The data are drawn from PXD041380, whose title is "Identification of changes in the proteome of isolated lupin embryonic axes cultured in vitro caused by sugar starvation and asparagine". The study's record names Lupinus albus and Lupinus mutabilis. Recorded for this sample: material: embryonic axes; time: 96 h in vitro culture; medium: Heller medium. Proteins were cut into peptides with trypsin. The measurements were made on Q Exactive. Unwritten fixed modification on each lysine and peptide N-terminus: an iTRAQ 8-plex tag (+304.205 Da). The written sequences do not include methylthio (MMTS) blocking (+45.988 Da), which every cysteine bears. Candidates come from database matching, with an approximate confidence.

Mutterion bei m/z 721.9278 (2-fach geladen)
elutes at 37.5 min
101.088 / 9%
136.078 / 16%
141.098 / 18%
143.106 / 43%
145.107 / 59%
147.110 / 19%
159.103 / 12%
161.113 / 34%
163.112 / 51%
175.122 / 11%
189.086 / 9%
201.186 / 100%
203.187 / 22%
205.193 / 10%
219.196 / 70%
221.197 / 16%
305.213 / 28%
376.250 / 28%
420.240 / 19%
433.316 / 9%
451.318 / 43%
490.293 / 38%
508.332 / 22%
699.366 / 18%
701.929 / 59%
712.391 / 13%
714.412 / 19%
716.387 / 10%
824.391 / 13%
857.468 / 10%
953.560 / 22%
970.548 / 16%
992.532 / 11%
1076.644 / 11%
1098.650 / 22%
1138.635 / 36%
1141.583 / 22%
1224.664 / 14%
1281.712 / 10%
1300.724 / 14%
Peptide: ANPEYLK
Match probability: 0.95
Other possibilities: -
Elemental formula: C52[13C]14H107N15[15N]2O18
Precursor error: +1.4 ppm
Explained intensity: 23%
Protein match: leucine--tRNA ligase (Lalb_Chr07g0177101, A0A6A4Q6S4)
Protein positions: 864-870
Order not shown by the fragments: P3-E4, Y5-L6
Fragment matches:
451.318 → y1
490.293 → b2
305.213 → tag ion
376.250 → b1
953.560 → y5
420.240 → y4-NH3++
699.366 → b4-NH3
136.078 → immonium Y
992.532 → b6
716.387 → b4